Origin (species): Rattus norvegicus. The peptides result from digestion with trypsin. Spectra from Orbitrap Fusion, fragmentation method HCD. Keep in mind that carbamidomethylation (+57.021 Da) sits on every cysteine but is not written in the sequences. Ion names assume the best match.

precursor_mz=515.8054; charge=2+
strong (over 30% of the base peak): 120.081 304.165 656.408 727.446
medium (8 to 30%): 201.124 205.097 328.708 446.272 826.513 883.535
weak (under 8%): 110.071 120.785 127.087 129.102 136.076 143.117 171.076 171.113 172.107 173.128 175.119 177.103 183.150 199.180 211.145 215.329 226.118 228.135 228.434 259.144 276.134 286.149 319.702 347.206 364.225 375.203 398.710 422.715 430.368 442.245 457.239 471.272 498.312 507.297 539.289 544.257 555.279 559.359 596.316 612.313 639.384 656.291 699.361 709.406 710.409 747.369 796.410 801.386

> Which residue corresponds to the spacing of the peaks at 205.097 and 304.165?
Gap 99.068: valine (V), residue mass 99.068.

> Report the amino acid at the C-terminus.
R, arginine.

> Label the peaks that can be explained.
- immonium F, 120.081
- internal VA-CO, 143.117
- internal VA, 171.113
- internal TV-CO, 173.128
- y1, 175.119
- a2, 177.103
- internal PL-CO, 183.150
- internal TV, 201.124
- b2, 205.097
- internal PL, 211.145
- internal GVA, 228.135
- b3, 304.165
- y6-H2O++, 319.702
- y6++, 328.708
- a4, 347.206
- y7++, 364.225
- b4, 375.203
- y4, 446.272
- precursor-NH3++, 507.297
- y5, 559.359
- y6-NH3, 639.384
- y6, 656.408
- y7, 727.446
- y8, 826.513
- y9, 883.535

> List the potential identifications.
FGVAPLTVAR [99%]